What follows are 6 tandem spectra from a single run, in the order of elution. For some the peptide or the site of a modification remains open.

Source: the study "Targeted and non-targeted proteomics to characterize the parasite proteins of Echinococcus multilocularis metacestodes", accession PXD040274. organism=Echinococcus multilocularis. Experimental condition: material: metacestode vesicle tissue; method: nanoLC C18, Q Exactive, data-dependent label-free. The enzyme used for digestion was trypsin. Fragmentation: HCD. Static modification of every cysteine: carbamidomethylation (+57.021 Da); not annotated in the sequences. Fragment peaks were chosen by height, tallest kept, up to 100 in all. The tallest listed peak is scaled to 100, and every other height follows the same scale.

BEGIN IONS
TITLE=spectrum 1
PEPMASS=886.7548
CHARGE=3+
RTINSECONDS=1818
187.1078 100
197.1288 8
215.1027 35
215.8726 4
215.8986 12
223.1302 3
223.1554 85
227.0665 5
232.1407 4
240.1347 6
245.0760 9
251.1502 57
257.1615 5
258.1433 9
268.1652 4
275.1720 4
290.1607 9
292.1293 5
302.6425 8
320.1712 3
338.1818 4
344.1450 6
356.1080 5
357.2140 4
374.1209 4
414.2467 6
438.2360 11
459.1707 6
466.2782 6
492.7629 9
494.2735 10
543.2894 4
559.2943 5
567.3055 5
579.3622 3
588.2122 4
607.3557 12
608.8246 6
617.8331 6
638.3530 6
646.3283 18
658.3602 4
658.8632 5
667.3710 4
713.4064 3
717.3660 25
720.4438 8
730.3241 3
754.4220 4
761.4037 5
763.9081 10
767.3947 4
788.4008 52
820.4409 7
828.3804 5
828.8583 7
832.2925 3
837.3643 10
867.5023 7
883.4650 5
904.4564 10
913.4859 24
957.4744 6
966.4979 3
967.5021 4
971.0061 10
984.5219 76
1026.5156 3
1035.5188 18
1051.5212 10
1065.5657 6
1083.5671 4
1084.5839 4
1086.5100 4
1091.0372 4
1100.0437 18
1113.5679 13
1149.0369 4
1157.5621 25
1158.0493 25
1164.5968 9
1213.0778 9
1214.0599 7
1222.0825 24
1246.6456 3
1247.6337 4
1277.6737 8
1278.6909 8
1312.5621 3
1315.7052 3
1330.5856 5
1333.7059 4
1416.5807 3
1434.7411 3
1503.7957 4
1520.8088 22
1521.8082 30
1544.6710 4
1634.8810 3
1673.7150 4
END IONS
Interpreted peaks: 232.14 -> y2 +GR; 223.13 -> y4^2 +NV; 559.29 -> y5 +N; 646.33 -> y6 +S; 717.37 -> y7 +A; 788.40 -> y8 +A; 984.52 -> y10 +PV; 492.76 -> y10^2; 1113.57 -> y11 +E; 763.91 -> y14^2 +REK; 820.44 -> y15^2 +I; 913.49 -> y16^2 +W; 971.01 -> y17^2 +D; 1035.52 -> y18^2 +E; 1100.04 -> y19^2 +E; 1157.56 -> y20^2 +D; 1222.08 -> y21^2 +E; 215.10 -> b2 +DV; 344.15 -> b3 +E; 459.17 -> b4 +D; 588.21 -> b5 +E; 832.29 -> b7 +ED; 1416.58 -> b11; 1544.67 -> b12 +K; 1673.72 -> b13 +E; 837.36 -> b13^2; 966.50 -> y10-H2O; 967.50 -> y10-NH3; 1026.52 -> y18-H2O^2; 1091.04 -> y19-H2O^2; 1149.04 -> y20-NH3^2; 1213.08 -> y21-H2O^2; 828.86 -> b13-NH3^2; 187.11 -> a2; 197.13 -> internal PV; 227.07 -> internal ED-H2O; 240.13 -> internal EK-H2O; 245.08 -> internal ED; 258.14 -> internal EK; 268.17 -> internal PVA; 356.11 -> internal EDE-H2O; 374.12 -> internal EDE; 414.25 -> internal REK; 543.29 -> internal REKE
Proposed peptides: {"DVEDEEDWIREKEPVAASNNVGR isolated at M+1": "almost certain"}
Theoretical neutral mass: 2656.2365 Da
Residues the ladder does not order: D1-V2, R10-E11, P14-V15, N20-V21, G22-R23

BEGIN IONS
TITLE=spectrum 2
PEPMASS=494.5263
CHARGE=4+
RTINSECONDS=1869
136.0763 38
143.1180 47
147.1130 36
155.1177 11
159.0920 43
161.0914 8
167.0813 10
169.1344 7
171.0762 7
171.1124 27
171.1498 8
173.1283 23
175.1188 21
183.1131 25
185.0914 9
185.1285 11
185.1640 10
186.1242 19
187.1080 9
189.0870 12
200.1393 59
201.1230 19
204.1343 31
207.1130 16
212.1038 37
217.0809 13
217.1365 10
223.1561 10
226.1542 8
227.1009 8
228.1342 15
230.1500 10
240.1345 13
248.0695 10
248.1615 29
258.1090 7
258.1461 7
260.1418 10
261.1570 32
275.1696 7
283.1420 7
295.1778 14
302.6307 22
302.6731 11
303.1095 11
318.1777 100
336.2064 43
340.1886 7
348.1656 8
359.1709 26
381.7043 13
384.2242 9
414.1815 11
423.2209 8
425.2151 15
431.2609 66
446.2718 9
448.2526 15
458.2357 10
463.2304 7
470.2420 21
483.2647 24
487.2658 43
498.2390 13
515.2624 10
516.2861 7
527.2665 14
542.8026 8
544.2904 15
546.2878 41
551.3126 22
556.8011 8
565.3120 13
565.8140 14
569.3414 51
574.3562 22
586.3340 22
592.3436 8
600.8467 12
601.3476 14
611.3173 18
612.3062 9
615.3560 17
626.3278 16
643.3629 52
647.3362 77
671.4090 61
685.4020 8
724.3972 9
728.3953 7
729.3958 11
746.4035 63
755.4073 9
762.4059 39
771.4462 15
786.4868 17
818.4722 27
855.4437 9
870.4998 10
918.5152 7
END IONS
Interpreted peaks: 147.11 -> y1 +K; 204.13 -> y2 +G; 261.16 -> y3 +G; 318.18 -> y4 +G; 431.26 -> y5 +L; 546.29 -> y6 +D; 647.34 -> y7 +T; 746.40 -> y8 +V; 260.14 -> b2 +KM; 544.29 -> b5 +GNL; 643.36 -> b6 +V; 565.31 -> b10^2; 186.12 -> y2-H2O; 187.11 -> y2-NH3; 728.40 -> y8-H2O; 414.18 -> b4-NH3; 527.27 -> b5-NH3; 626.33 -> b6-NH3; 483.26 -> b9-NH3^2; 556.80 -> b10-NH3^2; 228.13 -> internal LGG; 303.11 -> internal MGN; 359.17 -> internal PNF; 384.22 -> internal GNLV; 487.27 -> internal KPNF; 565.81 -> b10^2 13C; 729.40 -> y8-H2O 13C
Proposed peptides: {"KMGNLVKPNFVVTDLGGGK isolated at M+1": "almost certain"}
Theoretical neutral mass: 1973.0768 Da
Residues the ladder does not order: K1-M2, G3-L5, K7-F10

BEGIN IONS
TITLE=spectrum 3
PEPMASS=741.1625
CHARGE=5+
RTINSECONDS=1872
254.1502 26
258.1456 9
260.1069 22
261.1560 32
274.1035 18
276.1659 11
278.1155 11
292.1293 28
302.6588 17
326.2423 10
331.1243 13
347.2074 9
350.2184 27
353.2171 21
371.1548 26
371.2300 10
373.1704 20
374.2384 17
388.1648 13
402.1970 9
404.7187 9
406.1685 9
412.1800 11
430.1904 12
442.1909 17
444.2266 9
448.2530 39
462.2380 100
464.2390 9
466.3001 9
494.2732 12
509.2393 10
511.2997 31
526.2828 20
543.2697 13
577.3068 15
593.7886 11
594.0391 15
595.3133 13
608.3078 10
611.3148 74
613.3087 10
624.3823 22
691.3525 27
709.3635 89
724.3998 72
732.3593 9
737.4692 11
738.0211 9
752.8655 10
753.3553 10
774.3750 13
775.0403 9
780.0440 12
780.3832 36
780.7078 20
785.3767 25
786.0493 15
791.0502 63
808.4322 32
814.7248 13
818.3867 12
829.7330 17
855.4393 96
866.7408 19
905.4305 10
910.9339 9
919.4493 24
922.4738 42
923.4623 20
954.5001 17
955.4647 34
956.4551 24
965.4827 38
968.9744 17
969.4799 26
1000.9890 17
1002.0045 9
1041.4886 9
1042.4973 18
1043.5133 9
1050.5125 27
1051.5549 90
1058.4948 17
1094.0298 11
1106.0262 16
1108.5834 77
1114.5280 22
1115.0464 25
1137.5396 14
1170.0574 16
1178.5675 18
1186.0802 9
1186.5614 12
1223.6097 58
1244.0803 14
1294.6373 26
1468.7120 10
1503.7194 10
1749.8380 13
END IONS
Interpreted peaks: 261.16 -> y2 +NK; 374.24 -> y3 +L; 511.30 -> y4 +H; 624.38 -> y5 +I; 737.47 -> y6 +I; 919.45 -> y15^2; 613.31 -> y15^3; 968.97 -> y16^2 +V; 1050.51 -> y17^2 +Y; 1114.53 -> y18^2 +Q; 1178.57 -> y19^2 +Q; 786.05 -> y19^3; 1244.08 -> y20^2 +M; 829.73 -> y20^3; 350.22 -> b3 +VHL; 494.27 -> b5 +GS; 595.31 -> b6 +T; 709.36 -> b7 +N; 808.43 -> b8 +V; 404.72 -> b8^2; 922.47 -> b9 +N; 543.27 -> b10^2 +Y; 910.93 -> y15-NH3^2; 1106.03 -> y18-NH3^2; 1170.06 -> y19-NH3^2; 577.31 -> b6-H2O; 691.35 -> b7-H2O; 905.43 -> b9-NH3; 258.15 -> internal LGS; 388.16 -> internal QMQ; 402.20 -> internal STNV; 406.17 -> internal NYQ; 969.48 -> y16^2 13C
Proposed peptides: {"VHLGSTNVNYQMQQYVYDRNDEGNHIIHLNK isolated at M+2": "almost certain"}
Theoretical neutral mass: 3698.7648 Da
Residues the ladder does not order: V1-L3, G4-S5, Y17-H25, N30-K31

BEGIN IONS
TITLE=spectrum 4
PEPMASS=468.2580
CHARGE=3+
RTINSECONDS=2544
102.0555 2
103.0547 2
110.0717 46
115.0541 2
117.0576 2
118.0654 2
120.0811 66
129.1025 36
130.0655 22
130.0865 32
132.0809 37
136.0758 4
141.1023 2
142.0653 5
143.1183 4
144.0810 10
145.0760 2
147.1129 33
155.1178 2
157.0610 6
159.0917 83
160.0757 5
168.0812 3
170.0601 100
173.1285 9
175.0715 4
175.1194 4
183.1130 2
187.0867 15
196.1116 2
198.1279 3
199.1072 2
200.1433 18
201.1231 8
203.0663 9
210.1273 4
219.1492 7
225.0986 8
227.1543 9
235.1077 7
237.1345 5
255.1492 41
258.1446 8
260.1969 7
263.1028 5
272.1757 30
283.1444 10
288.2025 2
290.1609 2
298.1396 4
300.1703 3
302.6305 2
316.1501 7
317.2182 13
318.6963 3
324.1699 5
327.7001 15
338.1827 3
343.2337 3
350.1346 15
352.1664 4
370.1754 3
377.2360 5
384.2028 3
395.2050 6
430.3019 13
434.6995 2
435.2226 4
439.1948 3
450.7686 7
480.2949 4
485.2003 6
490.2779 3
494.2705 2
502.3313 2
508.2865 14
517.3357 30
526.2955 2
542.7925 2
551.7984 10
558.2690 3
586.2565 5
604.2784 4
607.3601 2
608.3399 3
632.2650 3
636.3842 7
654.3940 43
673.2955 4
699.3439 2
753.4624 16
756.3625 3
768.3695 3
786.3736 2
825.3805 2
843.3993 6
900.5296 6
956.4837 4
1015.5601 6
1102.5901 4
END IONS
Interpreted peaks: 147.11 -> y1 +K; 260.20 -> y2 +L; 317.22 -> y3 +G; 430.30 -> y4 +L; 517.34 -> y5 +S; 654.39 -> y6 +H; 327.70 -> y6^2; 753.46 -> y7 +V; 377.24 -> y7^2; 900.53 -> y8 +F; 450.77 -> y8^2; 1015.56 -> y9 +D; 508.29 -> y9^2; 1102.59 -> y10 +S; 551.80 -> y10^2; 608.34 -> y11^2 +L; 300.17 -> b2 +WL; 129.10 -> y1-H2O; 130.09 -> y1-NH3; 636.38 -> y6-H2O; 318.70 -> y6-H2O^2; 542.79 -> y10-H2O^2; 272.18 -> a2; 173.13 -> internal LS-CO; 175.07 -> internal SD-CO; 183.11 -> internal LS-H2O; 201.12 -> internal LS; 203.07 -> internal SD; 225.10 -> internal HS; 235.11 -> internal DF-CO; 237.13 -> internal VH; 258.14 -> internal SLG; 263.10 -> internal DF; 298.14 -> internal LSD-H2O; 316.15 -> internal LSD; 338.18 -> internal HSL; 350.13 -> internal SDF; 384.20 -> internal FVH; 395.21 -> internal HSLG; 110.07 -> H immonium; 120.08 -> F immonium; 159.09 -> W immonium
Proposed peptides: {"WLSDFVHSLGLK isolated at M+1": "almost certain"}
Theoretical neutral mass: 1400.7452 Da
Residues the ladder does not order: none

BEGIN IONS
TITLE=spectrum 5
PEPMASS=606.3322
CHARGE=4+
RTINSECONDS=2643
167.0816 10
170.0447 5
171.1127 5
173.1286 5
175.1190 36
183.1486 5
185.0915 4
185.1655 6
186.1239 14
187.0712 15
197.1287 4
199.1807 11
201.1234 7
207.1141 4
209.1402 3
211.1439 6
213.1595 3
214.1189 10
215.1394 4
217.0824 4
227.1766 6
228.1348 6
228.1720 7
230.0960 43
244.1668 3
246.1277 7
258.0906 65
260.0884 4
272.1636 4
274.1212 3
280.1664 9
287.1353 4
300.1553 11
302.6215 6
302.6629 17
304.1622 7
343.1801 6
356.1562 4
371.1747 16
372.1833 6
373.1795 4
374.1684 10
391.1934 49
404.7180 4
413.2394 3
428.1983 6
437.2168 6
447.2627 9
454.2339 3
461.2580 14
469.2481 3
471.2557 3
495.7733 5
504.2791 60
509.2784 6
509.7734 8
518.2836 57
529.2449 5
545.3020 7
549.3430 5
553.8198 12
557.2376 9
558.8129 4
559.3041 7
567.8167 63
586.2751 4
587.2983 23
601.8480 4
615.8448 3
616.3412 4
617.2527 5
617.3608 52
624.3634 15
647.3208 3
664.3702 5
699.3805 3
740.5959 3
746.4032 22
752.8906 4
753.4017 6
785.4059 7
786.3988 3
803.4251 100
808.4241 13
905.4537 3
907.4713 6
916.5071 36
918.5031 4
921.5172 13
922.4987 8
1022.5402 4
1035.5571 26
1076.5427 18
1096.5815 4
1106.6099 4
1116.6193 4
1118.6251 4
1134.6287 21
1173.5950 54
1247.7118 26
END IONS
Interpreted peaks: 175.12 -> y1 +R; 304.16 -> y2 +E; 391.19 -> y3 +S; 504.28 -> y4 +L; 617.36 -> y5 +L; 746.40 -> y6 +E; 803.43 -> y7 +G; 916.51 -> y8 +I; 1076.54 -> y9 +C; 1173.60 -> y10 +P; 587.30 -> y10^2; 228.17 -> b2 +VK; 549.34 -> b5 +HAL; 664.37 -> b6 +D; 808.42 -> b8 +SG; 404.72 -> b8^2; 921.52 -> b9 +L; 461.26 -> b9^2; 1035.56 -> b10 +N; 518.28 -> b10^2; 1134.63 -> b11 +V; 567.82 -> b11^2; 1247.71 -> b12 +I; 624.36 -> b12^2; 752.89 -> b14^2 +PC; 287.14 -> y2-NH3; 373.18 -> y3-H2O; 374.17 -> y3-NH3; 785.41 -> y7-H2O; 786.40 -> y7-NH3; 211.14 -> b2-NH3; 509.28 -> b10-H2O^2; 509.77 -> b10-NH3^2; 1116.62 -> b11-H2O; 558.81 -> b11-H2O^2; 559.30 -> b11-NH3^2; 615.84 -> b12-NH3^2; 171.11 -> internal GL; 173.13 -> internal LS-CO; 185.17 -> internal VI-CO; 186.12 -> internal NV-CO; 187.07 -> internal GE; 199.18 -> internal LL-CO; 201.12 -> internal LS; 213.16 -> internal VI; 214.12 -> internal NV; 217.08 -> internal SE; 227.18 -> internal LL; 228.13 -> internal LN; 230.10 -> internal PC-CO; 246.13 -> internal CI-CO; 258.09 -> internal PC; 260.09 -> internal DSG; 274.12 -> internal CI; 300.16 -> internal ALD; 371.17 -> internal IPC; 413.24 -> internal IGEL; 428.20 -> internal PCIG; 437.22 -> internal HALD; 557.24 -> internal PCIGE; 616.34 -> b12-NH3^2 13C
Proposed peptides: {"VKHALDSGLNVIPCIGELLSER isolated at M+2": "almost certain"}
Theoretical neutral mass: 2419.2893 Da
Residues the ladder does not order: V1-K2, H3-L5, S7-G8

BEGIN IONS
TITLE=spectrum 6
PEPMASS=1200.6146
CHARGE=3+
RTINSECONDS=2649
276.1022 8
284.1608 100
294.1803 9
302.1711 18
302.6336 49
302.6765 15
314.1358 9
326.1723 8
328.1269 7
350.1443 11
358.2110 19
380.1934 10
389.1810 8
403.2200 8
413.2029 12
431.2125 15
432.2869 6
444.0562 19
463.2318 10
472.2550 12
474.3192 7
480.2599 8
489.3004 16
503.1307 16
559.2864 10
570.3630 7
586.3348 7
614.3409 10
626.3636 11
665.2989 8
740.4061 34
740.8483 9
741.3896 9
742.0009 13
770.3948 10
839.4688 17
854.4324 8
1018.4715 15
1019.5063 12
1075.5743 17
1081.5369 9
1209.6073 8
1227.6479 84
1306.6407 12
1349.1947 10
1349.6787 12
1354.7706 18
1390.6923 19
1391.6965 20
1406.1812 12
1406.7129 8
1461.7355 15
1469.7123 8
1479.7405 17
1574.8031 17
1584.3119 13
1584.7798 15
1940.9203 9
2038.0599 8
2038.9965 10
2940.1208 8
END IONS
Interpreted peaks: 432.29 -> y4; 489.30 -> y5 +G; 626.36 -> y6 +H; 740.41 -> y8 +GG; 839.47 -> y9 +V; 1227.65 -> y12 +PYQ; 1390.69 -> y13 +Y; 1461.74 -> y14 +A; 1075.57 -> y20^2; 1584.31 -> y30^2; 302.17 -> b3 +TTV; 431.21 -> b4 +E; 284.16 -> b3-H2O; 413.20 -> b4-H2O; 403.22 -> a4; 326.17 -> internal VEP; 350.14 -> internal PDH; 358.21 -> internal PLF; 389.18 -> internal PYQ; 463.23 -> internal LPDH; 472.26 -> internal PLFN; 559.29 -> internal PLFNS; 1391.70 -> y13 13C
Proposed peptides: {"TTVEPLFNSGSISDLPDHLLAYPYQVGGHGTLAK isolated at M+2": "more likely than not", "TTVEPLFN[Deamidated]SGSISDLPDHLLAYPYQVGGHGTLAK isolated at M+1": "less likely"}